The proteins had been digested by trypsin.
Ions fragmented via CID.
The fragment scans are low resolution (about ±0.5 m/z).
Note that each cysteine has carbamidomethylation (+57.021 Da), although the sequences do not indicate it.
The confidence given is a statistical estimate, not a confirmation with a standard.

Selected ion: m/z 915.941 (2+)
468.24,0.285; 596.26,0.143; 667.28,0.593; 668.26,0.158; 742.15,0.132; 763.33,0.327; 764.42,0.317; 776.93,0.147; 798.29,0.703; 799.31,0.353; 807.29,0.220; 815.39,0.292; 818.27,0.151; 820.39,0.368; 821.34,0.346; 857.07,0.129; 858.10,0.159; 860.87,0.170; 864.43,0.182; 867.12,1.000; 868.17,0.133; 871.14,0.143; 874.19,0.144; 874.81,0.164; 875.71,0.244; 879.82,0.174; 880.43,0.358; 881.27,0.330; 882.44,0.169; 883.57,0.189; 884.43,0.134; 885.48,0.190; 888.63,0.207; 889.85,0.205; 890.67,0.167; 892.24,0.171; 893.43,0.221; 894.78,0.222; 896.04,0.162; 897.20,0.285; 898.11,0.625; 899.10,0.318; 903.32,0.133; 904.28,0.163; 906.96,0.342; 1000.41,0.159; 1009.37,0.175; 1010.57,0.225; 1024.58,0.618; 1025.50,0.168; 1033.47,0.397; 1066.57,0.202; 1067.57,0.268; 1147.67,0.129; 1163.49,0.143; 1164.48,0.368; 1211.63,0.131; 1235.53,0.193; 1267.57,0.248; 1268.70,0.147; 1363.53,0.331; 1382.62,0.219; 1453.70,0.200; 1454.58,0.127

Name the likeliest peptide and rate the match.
{"MFVADGGELLMAQSYAK": "99%"}

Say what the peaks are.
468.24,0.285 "y4"; 596.26,0.143 "y5"; 667.28,0.593 "y6"; 668.26,0.158 "y6 iso1"; 742.15,0.132 "?"; 763.33,0.327 "?"; 764.42,0.317 "?"; 776.93,0.147 "y15^2"; 798.29,0.703 "y7"; 799.31,0.353 "y7 iso1"; 807.29,0.220 "b8"; 815.39,0.292 "?"; 818.27,0.151 "?"; 820.39,0.368 "?"; 821.34,0.346 "?"; 857.07,0.129 "?"; 858.10,0.159 "?"; 860.87,0.170 "?"; 864.43,0.182 "?"; 867.12,1.000 "?"; 868.17,0.133 "?"; 871.14,0.143 "?"; 874.19,0.144 "?"; 874.81,0.164 "?"; 875.71,0.244 "?"; 879.82,0.174 "?"; 880.43,0.358 "?"; 881.27,0.330 "?"; 882.44,0.169 "?"; 883.57,0.189 "?"; 884.43,0.134 "?"; 885.48,0.190 "?"; 888.63,0.207 "?"; 889.85,0.205 "?"; 890.67,0.167 "?"; 892.24,0.171 "?"; 893.43,0.221 "y8-H2O"; 894.78,0.222 "?"; 896.04,0.162 "?"; 897.20,0.285 "?"; 898.11,0.625 "?"; 899.10,0.318 "?"; 903.32,0.133 "?"; 904.28,0.163 "?"; 906.96,0.342 "p-H2O^2"; 1000.41,0.159 "?"; 1009.37,0.175 "?"; 1010.57,0.225 "?"; 1024.58,0.618 "y9"; 1025.50,0.168 "y9 iso1"; 1033.47,0.397 "b10"; 1066.57,0.202 "?"; 1067.57,0.268 "?"; 1147.67,0.129 "?"; 1163.49,0.143 "?"; 1164.48,0.368 "b11"; 1211.63,0.131 "?"; 1235.53,0.193 "b12"; 1267.57,0.248 "y12"; 1268.70,0.147 "y12 iso1"; 1363.53,0.331 "b13"; 1382.62,0.219 "y13"; 1453.70,0.200 "y14"; 1454.58,0.127 "y14 iso1"